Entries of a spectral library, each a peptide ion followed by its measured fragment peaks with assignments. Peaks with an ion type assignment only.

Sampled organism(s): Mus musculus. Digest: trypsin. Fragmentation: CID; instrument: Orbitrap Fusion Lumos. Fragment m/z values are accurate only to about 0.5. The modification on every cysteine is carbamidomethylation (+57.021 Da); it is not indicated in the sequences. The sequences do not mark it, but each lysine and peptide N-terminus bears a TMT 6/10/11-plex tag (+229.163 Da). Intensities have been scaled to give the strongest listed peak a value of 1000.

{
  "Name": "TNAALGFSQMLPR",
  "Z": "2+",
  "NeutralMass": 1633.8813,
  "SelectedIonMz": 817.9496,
  "msms": [[272.2,285,"y2"],[516.3,250,"y4 or b3"],[587.3,470,"b4"],[700.4,274,"b5"],[809.4,1000,"precursor-18^2+"],[935.5,423,"y8"],[1119.6,266,"y10 or b9"]]
}
Confidence: firm, 99%

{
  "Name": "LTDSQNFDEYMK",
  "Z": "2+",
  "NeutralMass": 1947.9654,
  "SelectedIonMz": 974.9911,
  "msms": [[343.2,64,"b1"],[376.3,188,"y1"],[444.4,80,"b2"],[507.3,102,"y2"],[559.3,688,"b3"],[670.4,243,"y3"],[774.6,98,"b5"],[781.3,91,"y4-18"],[799.4,562,"y4"],[888.5,122,"b6"],[914.3,160,"y5"],[966.2,590,"precursor-18^2+"],[1035.5,71,"b7"],[1061.5,108,"y6"],[1150.6,616,"b8"],[1175.6,161,"y7"],[1279.7,255,"b9"],[1390.8,1000,"y9"],[1442.8,144,"b10"],[1505.7,200,"y10"],[1606.8,249,"y11"],[1608.0,85,"y11 13C"]]
}
Confidence: firm, 99%